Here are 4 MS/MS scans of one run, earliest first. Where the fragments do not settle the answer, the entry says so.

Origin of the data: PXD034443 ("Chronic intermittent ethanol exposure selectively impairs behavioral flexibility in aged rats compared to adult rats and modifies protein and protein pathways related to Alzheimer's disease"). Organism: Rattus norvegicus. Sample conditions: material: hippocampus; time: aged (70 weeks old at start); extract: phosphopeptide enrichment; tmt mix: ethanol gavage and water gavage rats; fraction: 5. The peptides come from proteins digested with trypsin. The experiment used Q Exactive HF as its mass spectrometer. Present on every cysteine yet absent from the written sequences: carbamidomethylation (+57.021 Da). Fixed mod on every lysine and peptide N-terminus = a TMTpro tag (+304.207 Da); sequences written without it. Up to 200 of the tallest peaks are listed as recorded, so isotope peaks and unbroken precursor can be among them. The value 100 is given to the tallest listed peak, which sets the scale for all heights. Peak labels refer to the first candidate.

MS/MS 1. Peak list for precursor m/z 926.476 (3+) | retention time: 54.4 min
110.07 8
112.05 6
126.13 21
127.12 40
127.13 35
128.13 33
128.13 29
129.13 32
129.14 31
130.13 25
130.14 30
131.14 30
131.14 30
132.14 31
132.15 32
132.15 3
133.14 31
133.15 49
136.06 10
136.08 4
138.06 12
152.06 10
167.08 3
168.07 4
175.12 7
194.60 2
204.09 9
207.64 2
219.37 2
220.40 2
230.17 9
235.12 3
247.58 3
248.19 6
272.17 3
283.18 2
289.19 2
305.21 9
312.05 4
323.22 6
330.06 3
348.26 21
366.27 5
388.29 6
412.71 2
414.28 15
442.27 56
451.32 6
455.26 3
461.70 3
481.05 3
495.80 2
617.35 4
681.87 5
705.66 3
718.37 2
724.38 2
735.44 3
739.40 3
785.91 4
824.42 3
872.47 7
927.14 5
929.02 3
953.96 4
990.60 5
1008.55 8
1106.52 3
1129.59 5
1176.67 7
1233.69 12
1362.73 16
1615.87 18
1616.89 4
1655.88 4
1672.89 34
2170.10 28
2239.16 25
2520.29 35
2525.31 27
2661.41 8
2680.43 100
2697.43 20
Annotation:
y_1: 175.12
y_2: 272.17
y_6: 990.60
y_6 2+: 495.80
y_8: 1176.67
y_9: 1233.69
y_9 2+: 617.35
y_10: 1362.73
y_10 2+: 681.87
y_13: 1615.87
y_14: 1672.89
y_15 2+: 872.47
y_16 2+: 929.02
b_1: 442.27
y_14-NH3: 1655.88
a_1: 414.28
imm(H): 110.07
whole tag: 305.21
tag reporter: 126.13
tag reporter: 127.12
tag reporter: 127.13
tag reporter: 128.13
tag reporter: 128.13
tag reporter: 129.13
tag reporter: 129.14
tag reporter: 130.13
tag reporter: 130.14
tag reporter: 131.14
tag reporter: 131.14
tag reporter: 132.14
tag reporter: 132.15
tag reporter: 132.15
tag reporter: 133.14
tag reporter: 133.15
y_13 M+1: 1616.89
Sequence: HPS(+79.97)SQLAGPGVEGGEGTQKPR (50%); else HPSS(+79.97)QLAGPGVEGGEGTQKPR (50%)

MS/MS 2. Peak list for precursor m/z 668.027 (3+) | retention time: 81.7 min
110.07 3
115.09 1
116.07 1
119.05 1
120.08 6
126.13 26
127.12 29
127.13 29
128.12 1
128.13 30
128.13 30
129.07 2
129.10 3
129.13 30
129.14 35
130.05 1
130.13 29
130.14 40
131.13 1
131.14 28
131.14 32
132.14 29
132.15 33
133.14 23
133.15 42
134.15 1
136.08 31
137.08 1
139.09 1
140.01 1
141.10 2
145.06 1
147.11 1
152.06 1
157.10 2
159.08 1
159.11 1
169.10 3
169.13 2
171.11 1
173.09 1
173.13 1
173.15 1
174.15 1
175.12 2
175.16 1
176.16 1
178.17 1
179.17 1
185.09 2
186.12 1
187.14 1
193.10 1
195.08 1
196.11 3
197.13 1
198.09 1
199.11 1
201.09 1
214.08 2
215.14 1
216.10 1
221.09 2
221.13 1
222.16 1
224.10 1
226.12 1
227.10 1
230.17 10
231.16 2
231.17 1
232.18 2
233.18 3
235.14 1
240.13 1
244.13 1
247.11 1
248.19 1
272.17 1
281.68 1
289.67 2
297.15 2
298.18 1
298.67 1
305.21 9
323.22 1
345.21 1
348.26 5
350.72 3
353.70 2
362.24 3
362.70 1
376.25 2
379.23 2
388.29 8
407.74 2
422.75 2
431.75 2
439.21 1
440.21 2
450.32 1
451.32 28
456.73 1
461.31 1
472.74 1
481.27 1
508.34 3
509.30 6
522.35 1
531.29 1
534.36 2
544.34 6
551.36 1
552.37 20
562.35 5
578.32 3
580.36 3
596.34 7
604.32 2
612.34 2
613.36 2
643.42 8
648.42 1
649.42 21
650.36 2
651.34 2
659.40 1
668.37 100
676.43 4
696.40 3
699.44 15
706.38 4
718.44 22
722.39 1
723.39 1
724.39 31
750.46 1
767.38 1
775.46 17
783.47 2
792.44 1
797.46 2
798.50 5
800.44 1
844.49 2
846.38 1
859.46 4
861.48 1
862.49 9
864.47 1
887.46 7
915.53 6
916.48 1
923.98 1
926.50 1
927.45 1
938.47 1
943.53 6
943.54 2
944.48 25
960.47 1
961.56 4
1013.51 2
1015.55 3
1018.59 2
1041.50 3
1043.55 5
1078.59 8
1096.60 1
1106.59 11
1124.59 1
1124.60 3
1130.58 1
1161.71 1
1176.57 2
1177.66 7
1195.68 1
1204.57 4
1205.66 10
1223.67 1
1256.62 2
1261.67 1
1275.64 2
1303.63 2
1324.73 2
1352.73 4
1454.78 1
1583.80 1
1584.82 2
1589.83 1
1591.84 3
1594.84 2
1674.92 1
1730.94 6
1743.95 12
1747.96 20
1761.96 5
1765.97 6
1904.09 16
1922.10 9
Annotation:
y_1: 451.32
y_2: 552.37
y_3: 699.44
y_4: 798.50
y_5: 961.56
y_8: 1261.67
b_1: 461.31
b_1 2+: 231.16
b_5 2+: 456.73
b_6: 1041.50
b_7: 1204.57
b_8: 1303.63
y_2-H2O: 534.36
y_10-H3PO4 2+: 722.39
b_3-H3PO4: 643.42
b_3-H2O: 723.39
b_5-H3PO4 2+: 407.74
b_6-H3PO4: 943.53
b_7-H3PO4: 1106.59
b_8-H3PO4: 1205.66
b_9-H3PO4: 1352.73
a_6: 1013.51
a_7: 1176.57
a_8: 1275.64
imm(F): 120.08
imm(Y): 136.08
whole tag: 305.21
tag reporter: 126.13
tag reporter: 127.12
tag reporter: 127.13
tag reporter: 128.12
tag reporter: 128.13
tag reporter: 128.13
tag reporter: 129.13
tag reporter: 129.14
tag reporter: 130.13
tag reporter: 130.14
tag reporter: 131.13
tag reporter: 131.14
tag reporter: 131.14
tag reporter: 132.14
tag reporter: 132.15
tag reporter: 133.14
tag reporter: 133.15
tag reporter: 134.15
imm(Y) M+1: 137.08
Sequence: RLS(+79.97)GNEYVFTK (99%)
Chemical formula: C75[13C]14H143N18[15N]4O27P
Calculated mass: 2001.0582 Da
Explained intensity: 54%
Stretches of unproven order: L2-S3, G4-N5

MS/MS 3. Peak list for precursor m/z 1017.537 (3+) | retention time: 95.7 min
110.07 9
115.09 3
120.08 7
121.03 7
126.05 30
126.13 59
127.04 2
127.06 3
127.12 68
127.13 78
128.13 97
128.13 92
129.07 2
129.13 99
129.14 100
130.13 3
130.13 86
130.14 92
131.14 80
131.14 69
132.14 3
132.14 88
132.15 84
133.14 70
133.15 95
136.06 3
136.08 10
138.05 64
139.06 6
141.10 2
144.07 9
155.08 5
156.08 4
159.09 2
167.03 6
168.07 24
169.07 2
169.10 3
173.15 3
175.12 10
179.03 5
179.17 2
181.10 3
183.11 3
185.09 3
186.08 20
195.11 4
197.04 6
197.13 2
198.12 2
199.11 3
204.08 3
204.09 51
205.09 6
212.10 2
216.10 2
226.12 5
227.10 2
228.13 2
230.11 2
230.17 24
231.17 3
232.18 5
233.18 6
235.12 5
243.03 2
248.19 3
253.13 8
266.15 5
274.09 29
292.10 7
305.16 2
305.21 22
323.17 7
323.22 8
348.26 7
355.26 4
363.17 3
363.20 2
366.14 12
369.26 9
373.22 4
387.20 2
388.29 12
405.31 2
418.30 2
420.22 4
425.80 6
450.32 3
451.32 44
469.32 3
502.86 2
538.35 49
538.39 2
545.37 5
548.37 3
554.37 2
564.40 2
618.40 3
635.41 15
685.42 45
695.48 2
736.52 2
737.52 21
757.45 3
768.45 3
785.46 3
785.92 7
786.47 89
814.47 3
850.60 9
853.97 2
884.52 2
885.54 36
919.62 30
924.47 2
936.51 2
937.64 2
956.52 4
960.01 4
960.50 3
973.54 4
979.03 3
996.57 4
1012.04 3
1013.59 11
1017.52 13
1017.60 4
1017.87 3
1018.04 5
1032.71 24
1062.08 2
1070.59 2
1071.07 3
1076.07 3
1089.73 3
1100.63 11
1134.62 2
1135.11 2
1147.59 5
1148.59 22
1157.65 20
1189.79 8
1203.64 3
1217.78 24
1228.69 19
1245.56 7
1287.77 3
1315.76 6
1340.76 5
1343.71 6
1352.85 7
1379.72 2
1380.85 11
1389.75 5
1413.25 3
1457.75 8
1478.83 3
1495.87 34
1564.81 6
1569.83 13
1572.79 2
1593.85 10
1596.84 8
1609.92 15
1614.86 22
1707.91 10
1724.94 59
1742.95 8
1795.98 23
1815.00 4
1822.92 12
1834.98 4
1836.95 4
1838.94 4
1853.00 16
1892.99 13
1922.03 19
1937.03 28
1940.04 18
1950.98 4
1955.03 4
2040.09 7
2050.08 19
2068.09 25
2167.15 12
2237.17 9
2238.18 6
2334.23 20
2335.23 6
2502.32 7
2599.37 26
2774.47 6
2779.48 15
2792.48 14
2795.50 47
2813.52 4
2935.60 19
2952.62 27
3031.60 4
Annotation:
y_1: 451.32
y_2: 538.35
y_3: 685.42
y_4: 786.47
y_5: 885.54
y_6: 1013.59
y_7: 1100.63
y_8: 1157.65
y_9: 1228.69
y_10: 1343.71
y_11: 1457.75
y_12: 1572.79
b_1: 737.52
b_1 2+: 369.26
b_2: 850.60
b_2 2+: 425.80
b_6: 1315.76
b_7: 1478.83
b_8: 1593.85
b_9: 1707.91
b_10: 1822.92
b_12: 1950.98
y_4-H2O: 768.45
y_6-NH3: 996.57
b_3-H3PO4: 919.62
b_4-H3PO4: 1032.71
b_5-H3PO4: 1089.73
b_5-H3PO4 2+: 545.37
b_6-H3PO4: 1217.78
b_7-H3PO4: 1380.85
b_8-H3PO4: 1495.87
b_9-H3PO4: 1609.92
b_10-H3PO4: 1724.94
b_11-H3PO4: 1795.98
b_12-H3PO4: 1853.00
b_13-H3PO4: 1940.04
b_14-H3PO4: 2068.09
b_15-H3PO4: 2167.15
b_16-H3PO4 2+: 1134.62
b_18-H3PO4: 2502.32
a_6: 1287.77
internal AG: 129.07
internal SQ: 216.10
internal QV: 228.13
imm(F): 120.08
imm(Y): 136.08
whole tag: 305.21
tag reporter: 126.13
tag reporter: 127.12
tag reporter: 127.13
tag reporter: 128.13
tag reporter: 128.13
tag reporter: 129.13
tag reporter: 129.14
tag reporter: 130.13
tag reporter: 130.13
tag reporter: 130.14
tag reporter: 131.14
tag reporter: 131.14
tag reporter: 132.14
tag reporter: 132.14
tag reporter: 132.15
tag reporter: 133.14
tag reporter: 133.15
Sequence: KLS(+79.97)IGQYDNDAGSQVTFSK (99%)
Chemical formula: C113[13C]21H216N27[15N]6O44P
Calculated mass: 3049.5943 Da
Explained intensity: 66%
Stretches of unproven order: S3-Q6

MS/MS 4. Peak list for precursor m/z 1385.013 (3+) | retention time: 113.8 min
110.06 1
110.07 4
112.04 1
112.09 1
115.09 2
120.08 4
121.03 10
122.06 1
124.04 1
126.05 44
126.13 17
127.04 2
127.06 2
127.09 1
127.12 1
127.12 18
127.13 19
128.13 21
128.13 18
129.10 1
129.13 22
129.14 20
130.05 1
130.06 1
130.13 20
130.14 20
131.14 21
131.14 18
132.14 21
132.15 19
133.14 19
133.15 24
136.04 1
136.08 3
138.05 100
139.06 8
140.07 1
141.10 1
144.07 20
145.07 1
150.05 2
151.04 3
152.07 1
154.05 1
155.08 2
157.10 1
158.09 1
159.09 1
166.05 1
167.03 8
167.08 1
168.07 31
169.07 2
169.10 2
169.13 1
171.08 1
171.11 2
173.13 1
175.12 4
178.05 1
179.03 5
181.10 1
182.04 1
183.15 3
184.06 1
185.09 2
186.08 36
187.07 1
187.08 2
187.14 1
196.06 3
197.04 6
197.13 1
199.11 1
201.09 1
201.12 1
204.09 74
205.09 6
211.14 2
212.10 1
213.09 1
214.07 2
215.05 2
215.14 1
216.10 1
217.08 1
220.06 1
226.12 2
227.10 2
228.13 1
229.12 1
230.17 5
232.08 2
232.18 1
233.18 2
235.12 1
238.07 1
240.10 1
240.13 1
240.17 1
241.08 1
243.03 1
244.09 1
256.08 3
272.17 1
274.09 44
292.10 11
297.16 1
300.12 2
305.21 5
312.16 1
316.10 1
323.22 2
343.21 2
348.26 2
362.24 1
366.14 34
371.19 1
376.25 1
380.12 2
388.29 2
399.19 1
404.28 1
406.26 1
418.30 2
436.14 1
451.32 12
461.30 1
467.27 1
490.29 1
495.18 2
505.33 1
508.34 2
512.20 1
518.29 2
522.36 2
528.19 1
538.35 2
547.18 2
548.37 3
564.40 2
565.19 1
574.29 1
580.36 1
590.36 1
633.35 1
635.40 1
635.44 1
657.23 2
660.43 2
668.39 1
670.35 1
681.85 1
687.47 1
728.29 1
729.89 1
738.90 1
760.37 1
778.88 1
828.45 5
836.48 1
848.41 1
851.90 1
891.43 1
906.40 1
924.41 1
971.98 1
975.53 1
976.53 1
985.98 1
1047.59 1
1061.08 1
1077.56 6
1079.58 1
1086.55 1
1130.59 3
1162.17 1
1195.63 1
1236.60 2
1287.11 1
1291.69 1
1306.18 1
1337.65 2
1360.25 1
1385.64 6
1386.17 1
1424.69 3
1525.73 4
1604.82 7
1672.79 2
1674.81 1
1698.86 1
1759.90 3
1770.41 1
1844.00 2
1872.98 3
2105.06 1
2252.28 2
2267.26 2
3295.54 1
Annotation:
y_1: 175.12
y_3: 343.21
y_8: 828.45
y_9: 975.53
y_11: 1236.60
y_12: 1337.65
y_13: 1424.69
y_14: 1525.73
y_15: 1672.79
b_2: 590.36
y_1-NH3: 158.09
b_7-H2O: 1077.56
b_10-H2O 2+: 681.85
b_12-H2O: 1604.82
imm(R-NH3): 112.09
imm(F): 120.08
imm(Y): 136.08
whole tag: 305.21
tag reporter: 126.13
tag reporter: 127.12
tag reporter: 127.12
tag reporter: 127.13
tag reporter: 128.13
tag reporter: 128.13
tag reporter: 129.13
tag reporter: 129.14
tag reporter: 130.13
tag reporter: 130.14
tag reporter: 131.14
tag reporter: 131.14
tag reporter: 132.14
tag reporter: 132.15
tag reporter: 133.14
tag reporter: 133.15
y_9 M+1: 976.53
Sequence: REPSYASPTSLEPGLPS(+79.97)DVLFTSTCTFPSSTLPAR (40%); else REPSYAS(+79.97)PTSLEPGLPSDVLFTSTCTFPSSTLPAR (35%); else REPSYASPTS(+79.97)LEPGLPSDVLFTSTCTFPSSTLPAR (5%)